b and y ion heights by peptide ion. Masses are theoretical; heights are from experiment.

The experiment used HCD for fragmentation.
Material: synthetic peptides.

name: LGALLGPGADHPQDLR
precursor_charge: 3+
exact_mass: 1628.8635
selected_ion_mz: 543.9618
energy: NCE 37
mz: [171.113,175.119,242.150,288.203,314.674,355.234,383.204,403.230,440.717,476.236,504.746,531.289,553.273,581.784,628.341,638.326,694.868,765.400,880.427,951.464,1008.486,1105.538,1162.560,1275.644]
rel_int: [42.0,11.6,59.9,100.0,3.5,13.3,5.7,3.7,2.6,2.6,7.0,3.5,30.4,37.3,60.0,8.8,1.0,35.8,10.4,3.3,10.7,5.2,8.6,1.0]
assignment: ["b(2)","y(1)","b(3)","y(2)","y(5) 2+","b(4)","y(6) 2+","y(3)","y(7) 2+","y(8) 2+","y(9) 2+","y(4)","y(10) 2+","y(11) 2+","y(5)","y(12) 2+","y(13) 2+","y(6)","y(7)","y(8)","y(9)","y(10)","y(11)","y(12)"]

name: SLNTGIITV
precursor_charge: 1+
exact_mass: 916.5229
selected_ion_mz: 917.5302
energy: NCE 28
mz: [201.123,219.134,315.166,332.218,416.214,473.235,502.324,586.320,603.371,699.404,717.414,800.451]
rel_int: [8.2,11.0,13.7,7.6,23.8,68.9,1.6,100.0,6.7,30.4,3.9,13.4]
assignment: ["b(2)","y(2)","b(3)","y(3)","b(4)","b(5)","y(5)","b(6)","y(6)","b(7)","y(7)","b(8)"]

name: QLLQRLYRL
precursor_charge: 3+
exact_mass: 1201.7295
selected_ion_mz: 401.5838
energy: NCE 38
mz: [132.102,242.150,288.203,360.729,424.759,451.266,458.274,481.301,537.843,564.350]
rel_int: [20.6,5.8,90.8,3.6,100.0,32.3,5.3,48.3,3.7,19.1]
assignment: ["y(1)","b(2)","y(2)","y(5) 2+","y(6) 2+","y(3)","b(7) 2+","y(7) 2+","y(8) 2+","y(4)"]

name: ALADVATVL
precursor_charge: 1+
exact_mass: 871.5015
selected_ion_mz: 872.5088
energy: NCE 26
mz: [185.128,231.170,256.166,332.218,371.193,403.255,470.261,502.324,541.298,642.346,688.388,741.414]
rel_int: [10.0,5.7,8.5,2.6,53.1,4.4,100.0,3.5,65.9,85.2,1.0,41.3]
assignment: ["b(2)","y(2)","b(3)","y(3)","b(4)","y(4)","b(5)","y(5)","b(6)","b(7)","y(7)","b(8)"]

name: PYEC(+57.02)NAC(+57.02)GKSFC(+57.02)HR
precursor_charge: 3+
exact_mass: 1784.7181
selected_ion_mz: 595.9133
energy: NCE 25
mz: [175.119,261.123,353.658,390.166,417.706,446.216,472.209,526.232,550.197,618.772,619.277,698.787,706.309,735.277,763.308,806.310,834.404,844.840,891.425,1051.456]
rel_int: [8.8,20.5,1.4,9.2,1.0,3.6,1.5,3.1,2.6,7.8,8.4,26.7,15.8,1.2,100.0,1.8,1.5,69.9,5.0,2.7]
assignment: ["y(1)","b(2)","y(5) 2+","b(3)","y(6) 2+","y(7) 2+","y(3)","y(8) 2+","b(4)","y(10) 2+","y(4)","y(11) 2+","y(5)","b(6)","y(12) 2+","b(13) 2+","y(6)","y(13) 2+","y(7)","y(8)"]

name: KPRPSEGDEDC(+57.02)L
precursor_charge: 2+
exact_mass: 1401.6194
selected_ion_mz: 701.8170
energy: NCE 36
mz: [132.102,292.133,382.256,434.220,498.741,556.254,636.270,695.383,752.405,867.432,996.474,1111.501,1274.532]
rel_int: [9.1,46.7,12.8,22.2,12.5,31.4,13.7,13.2,9.8,49.2,25.5,100.0,26.3]
assignment: ["y(1)","y(2)","b(3)","b(8) 2+","b(9) 2+","b(10) 2+","b(11) 2+","b(6)","b(7)","b(8)","b(9)","b(10)","y(11)"]

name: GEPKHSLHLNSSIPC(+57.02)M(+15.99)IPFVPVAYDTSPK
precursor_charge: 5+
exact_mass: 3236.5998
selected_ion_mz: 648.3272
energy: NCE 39
mz: [147.113,187.071,244.166,284.124,331.198,371.865,432.245,443.730,489.251,500.272,547.272,549.278,557.294,600.810,636.310,644.326,700.868,710.336,749.394,781.373,829.409,830.412,880.441,886.453,902.927,959.469,977.494,999.537,1076.562,1113.580,1287.644,1320.683,1400.728]
rel_int: [23.9,14.8,100.0,4.8,25.9,2.0,34.3,8.2,19.9,9.2,27.2,5.4,15.3,10.9,10.4,32.3,57.7,24.9,7.2,49.0,7.0,7.4,15.9,5.6,5.7,6.7,34.3,4.4,2.8,2.5,2.3,3.3,10.7]
assignment: ["y(1)","b(2)","y(2)","b(3)","y(3)","b(10) 3+","y(4)","b(8) 2+","y(9) 2+","b(9) 2+","y(5)","b(5)","b(10) 2+","b(11) 2+","b(6)","b(12) 2+","b(13) 2+","y(6)","b(7)","y(7)","b(15) 2+","y(22) 3+","y(8)","b(8)","b(16) 2+","b(17) 2+","y(9)","b(9)","y(10)","b(10)","b(12)","y(12)","b(13)"]

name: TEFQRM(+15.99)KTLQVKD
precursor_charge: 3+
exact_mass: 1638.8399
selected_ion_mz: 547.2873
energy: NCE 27
mz: [134.045,231.098,262.140,331.666,352.203,361.208,378.166,416.250,469.232,489.267,506.225,519.755,567.819,576.298,602.351,631.848,640.327,662.326,689.861,703.398,705.382,753.909,769.903,809.361,937.456]
rel_int: [12.5,66.2,33.3,2.1,1.9,9.5,5.9,2.0,5.9,7.0,1.6,12.0,7.9,6.2,9.9,20.7,26.0,5.0,79.1,18.1,100.0,10.0,17.7,2.8,2.0]
assignment: ["y(1)","b(2)","y(2)","b(5) 2+","y(6) 2+","y(3)","b(3)","y(7) 2+","b(7) 2+","y(4)","b(4)","b(8) 2+","y(9) 2+","b(9) 2+","y(5)","y(10) 2+","b(10) 2+","b(5)","b(11) 2+","y(6)","y(11) 2+","b(12) 2+","y(12) 2+","b(6)","b(7)"]

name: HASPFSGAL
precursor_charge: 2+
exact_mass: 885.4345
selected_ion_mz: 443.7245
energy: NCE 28
mz: [132.102,203.139,209.103,260.160,270.632,296.135,314.148,342.659,347.193,378.177,393.188,494.261,540.257,627.289,684.310,755.347]
rel_int: [65.9,20.6,13.0,3.5,4.4,18.3,6.2,3.5,2.2,2.0,11.4,0.7,15.4,6.4,100.0,57.0]
assignment: ["y(1)","y(2)","b(2)","y(3)","b(5) 2+","b(3)","b(6) 2+","b(7) 2+","y(4)","b(8) 2+","b(4)","y(5)","b(5)","b(6)","b(7)","b(8)"]

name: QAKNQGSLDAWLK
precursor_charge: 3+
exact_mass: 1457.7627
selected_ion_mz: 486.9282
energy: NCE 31
mz: [147.113,200.103,259.160,260.197,357.680,373.216,442.241,446.276,471.736,517.313,627.321,630.341,632.340,665.859,714.353,745.424,832.456,889.478,1013.501,1017.536,1131.579]
rel_int: [28.9,1.6,0.9,31.9,1.5,4.7,20.6,21.1,1.3,40.3,1.7,7.4,100.0,8.7,1.2,46.7,25.3,23.5,1.1,1.0,3.9]
assignment: ["y(1)","b(2)","y(4) 2+","y(2)","b(7) 2+","y(6) 2+","b(4)","y(3)","b(9) 2+","y(4)","b(6)","y(11) 2+","y(5)","y(12) 2+","b(7)","y(6)","y(7)","y(8)","b(10)","y(9)","y(10)"]

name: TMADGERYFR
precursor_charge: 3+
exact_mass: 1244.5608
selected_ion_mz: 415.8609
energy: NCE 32
mz: [175.119,233.095,321.180,322.187,385.701,414.212,471.725,485.251,507.244,572.764,827.416]
rel_int: [16.1,4.6,9.6,4.3,0.8,100.0,10.0,9.5,94.2,31.9,0.2]
assignment: ["y(1)","b(2)","y(4) 2+","y(2)","y(5) 2+","y(6) 2+","y(7) 2+","y(3)","y(8) 2+","y(9) 2+","y(6)"]

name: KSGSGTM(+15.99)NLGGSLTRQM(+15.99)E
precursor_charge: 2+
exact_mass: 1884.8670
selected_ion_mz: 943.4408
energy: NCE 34
mz: [148.060,216.134,360.188,423.154,518.257,579.255,665.292,680.303,793.387,796.396,880.419,937.441,994.462,1107.546,1221.589]
rel_int: [18.4,20.6,15.4,32.2,18.7,17.9,13.2,22.2,24.1,20.8,24.7,37.1,100.0,28.5,18.7]
assignment: ["y(1)","b(2)","b(4)","y(3)","b(6)","y(4)","b(7)","y(5)","y(6)","b(16) 2+","y(7)","y(8)","y(9)","y(10)","y(11)"]

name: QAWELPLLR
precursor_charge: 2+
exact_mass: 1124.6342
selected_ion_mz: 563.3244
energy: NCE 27
mz: [175.119,200.103,249.674,288.203,386.182,401.287,463.777,498.340,515.225,611.424,628.309,740.466,926.546,997.583]
rel_int: [6.3,18.8,2.3,2.8,8.0,2.1,9.0,100.0,3.9,44.2,1.9,42.0,61.4,8.8]
assignment: ["y(1)","b(2)","y(4) 2+","y(2)","b(3)","y(3)","y(7) 2+","y(4)","b(4)","y(5)","b(5)","y(6)","y(7)","y(8)"]

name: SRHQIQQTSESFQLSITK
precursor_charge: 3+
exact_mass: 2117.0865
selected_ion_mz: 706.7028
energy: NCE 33
mz: [147.113,244.140,248.160,255.133,311.675,361.245,375.704,381.199,439.733,448.277,490.257,509.258,533.773,561.361,598.294,622.342,641.810,715.345,750.401,779.374,836.488,878.459,923.520,979.507,1052.562,1066.539,1139.594,1195.581,1240.642,1368.701,1429.682]
rel_int: [30.8,23.3,52.3,43.5,27.1,13.3,80.4,39.2,63.1,46.5,14.7,85.2,10.1,31.4,6.7,100.0,19.9,6.0,72.4,15.7,28.3,22.2,46.5,5.2,24.2,4.7,42.3,7.5,28.3,9.6,4.0]
assignment: ["y(1)","b(2)","y(2)","b(4) 2+","b(5) 2+","y(3)","b(6) 2+","b(3)","b(7) 2+","y(4)","b(8) 2+","b(4)","b(9) 2+","y(5)","b(10) 2+","b(5)","b(11) 2+","b(12) 2+","b(6)","b(13) 2+","y(7)","b(7)","y(8)","b(8)","y(9)","b(9)","y(10)","b(10)","y(11)","y(12)","b(12)"]